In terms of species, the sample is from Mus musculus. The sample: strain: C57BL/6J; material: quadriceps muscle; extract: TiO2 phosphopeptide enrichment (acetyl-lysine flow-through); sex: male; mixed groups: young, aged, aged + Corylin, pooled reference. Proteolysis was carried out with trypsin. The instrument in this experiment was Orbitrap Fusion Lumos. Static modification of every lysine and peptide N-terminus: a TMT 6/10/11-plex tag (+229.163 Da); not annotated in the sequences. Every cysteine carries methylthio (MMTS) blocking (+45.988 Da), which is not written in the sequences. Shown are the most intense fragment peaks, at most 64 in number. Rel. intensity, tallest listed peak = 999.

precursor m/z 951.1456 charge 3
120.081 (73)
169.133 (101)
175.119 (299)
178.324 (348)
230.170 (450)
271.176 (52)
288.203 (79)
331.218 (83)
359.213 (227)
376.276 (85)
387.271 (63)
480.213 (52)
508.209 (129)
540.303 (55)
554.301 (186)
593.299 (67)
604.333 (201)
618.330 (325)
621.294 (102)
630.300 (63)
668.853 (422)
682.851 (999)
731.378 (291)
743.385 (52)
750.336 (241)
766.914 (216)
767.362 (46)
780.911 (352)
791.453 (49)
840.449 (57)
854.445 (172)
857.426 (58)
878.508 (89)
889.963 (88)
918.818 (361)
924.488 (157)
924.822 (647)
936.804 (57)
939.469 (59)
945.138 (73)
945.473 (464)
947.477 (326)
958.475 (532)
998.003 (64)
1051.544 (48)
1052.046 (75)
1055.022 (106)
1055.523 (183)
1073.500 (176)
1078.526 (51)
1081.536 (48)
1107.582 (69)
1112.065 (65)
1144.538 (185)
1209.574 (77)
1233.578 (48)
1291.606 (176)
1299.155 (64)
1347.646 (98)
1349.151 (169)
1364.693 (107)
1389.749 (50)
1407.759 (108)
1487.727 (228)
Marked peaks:
* 120.081 = imm. F
* 175.119 = y(1)
* 230.170 = tag ion
* 271.176 = y(2)-NH3
* 288.203 = y(2)
* 331.218 = a(1)
* 359.213 = b(1)
* 387.271 = y(3)
* 480.213 = a(2)
* 508.209 = b(2)
* 554.301 = b(5)²⁺
* 593.299 = a(3)
* 618.330 = b(6)²⁺
* 621.294 = b(3)
* 630.300 = y(4)
* 682.851 = b(7)²⁺
* 731.378 = b(8)²⁺
* 743.385 = y(5)
* 750.336 = b(4)
* 780.911 = b(9)²⁺
* 854.445 = b(10)²⁺
* 857.426 = y(6)
* 889.963 = b(11)²⁺
* 945.138 = precursor-H2O³⁺
* 945.473 = precursor-NH3³⁺
* 947.477 = b(12)²⁺
* 958.475 = y(7)
* 998.003 = b(13)²⁺
* 1051.544 = y(15)²⁺
* 1052.046 = y(15)²⁺ iso1
* 1055.022 = b(14)²⁺
* 1055.523 = b(14)²⁺ iso1
* 1073.500 = y(8)
* 1144.538 = y(9)
* 1291.606 = y(10)
* 1364.693 = b(7)
* 1487.727 = y(12)
Top hit: ECLEKQEPVFADTNLY(+79.97)VLR
Confidence: 0.99
Mods: phosphorylation on Y16 | Explained intensity: 66% | Backbone bonds with an ion: 18 of 18 | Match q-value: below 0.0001 | Protein's organism: Mus musculus | Order not shown by the fragments: none